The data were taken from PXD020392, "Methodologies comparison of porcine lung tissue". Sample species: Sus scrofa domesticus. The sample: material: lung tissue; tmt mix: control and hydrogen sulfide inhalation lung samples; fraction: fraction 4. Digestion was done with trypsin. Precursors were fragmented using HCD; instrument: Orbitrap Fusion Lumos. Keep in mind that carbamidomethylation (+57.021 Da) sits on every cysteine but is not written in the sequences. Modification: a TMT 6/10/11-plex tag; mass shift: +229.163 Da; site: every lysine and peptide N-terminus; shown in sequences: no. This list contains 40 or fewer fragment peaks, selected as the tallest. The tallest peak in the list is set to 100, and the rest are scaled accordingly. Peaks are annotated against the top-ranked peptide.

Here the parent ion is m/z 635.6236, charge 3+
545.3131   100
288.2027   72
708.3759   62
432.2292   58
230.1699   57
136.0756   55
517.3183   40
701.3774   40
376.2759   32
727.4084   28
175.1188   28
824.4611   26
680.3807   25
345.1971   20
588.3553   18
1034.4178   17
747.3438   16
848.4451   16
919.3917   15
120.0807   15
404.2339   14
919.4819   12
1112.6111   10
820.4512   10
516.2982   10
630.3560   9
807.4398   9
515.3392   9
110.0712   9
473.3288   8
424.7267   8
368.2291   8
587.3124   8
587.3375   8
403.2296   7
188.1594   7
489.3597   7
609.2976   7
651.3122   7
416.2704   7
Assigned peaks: 175.1188 is y1, 288.2027 is y2, 403.2296 is y3, 651.3122 is y5, 345.1971 is b1, 432.2292 is b2, 545.3131 is b3, 708.3759 is b4, 807.4398 is b5, 587.3124 is y5-CH4SO, 747.3438 is y6-CH4SO, 919.3917 is y8-CH4SO, 1034.4178 is y9-CH4SO, 404.2339 is a2, 517.3183 is a3, 680.3807 is a4, 136.0756 is Imm-Y, 230.1699 is cleaved tag
Peptide: DSLYVDGDCTM(ox)DIR
ID confidence: confident, 99%
Modified residues: oxidation on M11
Precursor mass error: -0.3 ppm
Share of listed intensity explained: 67%
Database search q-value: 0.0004
Probable co-eluting peptide: TQGANFAYPPGSTPIR (3+), giving 516.2982 is b3, 587.3375 is b4, 630.3560 is y6, 701.3774 is b5, 727.4084 is y7, 824.4611 is y8, 848.4451 is b6, 919.4819 is b7